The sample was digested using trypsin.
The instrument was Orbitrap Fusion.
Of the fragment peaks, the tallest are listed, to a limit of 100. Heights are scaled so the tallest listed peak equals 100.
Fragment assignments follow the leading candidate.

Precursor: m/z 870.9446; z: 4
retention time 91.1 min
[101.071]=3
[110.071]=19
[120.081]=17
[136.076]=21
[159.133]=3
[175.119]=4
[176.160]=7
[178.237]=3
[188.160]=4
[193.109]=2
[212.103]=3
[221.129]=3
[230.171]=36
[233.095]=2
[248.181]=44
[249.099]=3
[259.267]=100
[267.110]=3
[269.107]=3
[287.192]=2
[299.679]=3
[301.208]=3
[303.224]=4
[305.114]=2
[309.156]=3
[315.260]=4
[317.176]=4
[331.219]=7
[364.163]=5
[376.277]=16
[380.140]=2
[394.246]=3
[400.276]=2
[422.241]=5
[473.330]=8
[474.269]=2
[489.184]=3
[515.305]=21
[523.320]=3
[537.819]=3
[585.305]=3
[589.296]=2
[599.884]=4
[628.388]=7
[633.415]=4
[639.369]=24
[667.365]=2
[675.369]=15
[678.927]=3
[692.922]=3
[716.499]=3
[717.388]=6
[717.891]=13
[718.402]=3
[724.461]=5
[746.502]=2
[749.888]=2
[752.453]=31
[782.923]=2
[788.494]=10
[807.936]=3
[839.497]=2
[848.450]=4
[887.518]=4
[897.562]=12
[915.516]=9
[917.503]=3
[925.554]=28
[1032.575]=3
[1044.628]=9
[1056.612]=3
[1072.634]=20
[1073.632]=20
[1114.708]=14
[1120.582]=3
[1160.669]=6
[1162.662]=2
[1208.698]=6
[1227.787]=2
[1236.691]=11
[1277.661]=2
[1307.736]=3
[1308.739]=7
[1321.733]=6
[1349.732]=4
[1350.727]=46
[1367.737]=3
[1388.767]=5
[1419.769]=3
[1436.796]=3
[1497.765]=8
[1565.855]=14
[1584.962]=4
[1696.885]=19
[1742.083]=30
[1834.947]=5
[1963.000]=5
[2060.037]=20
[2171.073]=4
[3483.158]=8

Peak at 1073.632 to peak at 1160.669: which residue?
The gap amounts to 87.037; the matching residue is serine (S) at residue mass 87.032.

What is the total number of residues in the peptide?
25 residues.

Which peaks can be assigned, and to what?
m/z 230.171: tag ion
m/z 752.453: b5
m/z 639.369: b4
m/z 136.076: Imm-Y
m/z 1073.632: y7
m/z 110.071: Imm-H
m/z 120.081: Imm-F
m/z 376.277: y1
m/z 915.516: b6
m/z 331.219: b1
m/z 1160.669: y8
m/z 422.241: int(PPNL)
m/z 724.461: a5
m/z 364.163: int(PEH)
m/z 848.450: y12++
m/z 303.224: a1
m/z 887.518: a6
m/z 1056.612: y7-NH3
m/z 585.305: int(PPNLY)
m/z 1307.736: y9
m/z 309.156: int(PPN)
m/z 716.499: y4
m/z 718.402: y10++
m/z 101.071: Imm-Q
m/z 782.923: y11++
m/z 400.276: a2

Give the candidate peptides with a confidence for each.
{"(+229.16)-TPPNLYMTFQPEHMEQFSPMEALRK(+229.16)": "secure"}
Likely also present: (+229.16)-AVDIPGTILGLSK(+229.16) (2+, m/z 871.54): b3 515.305, b4 628.388, y4 633.415, y5 746.502, y9 1114.708, y10 1227.787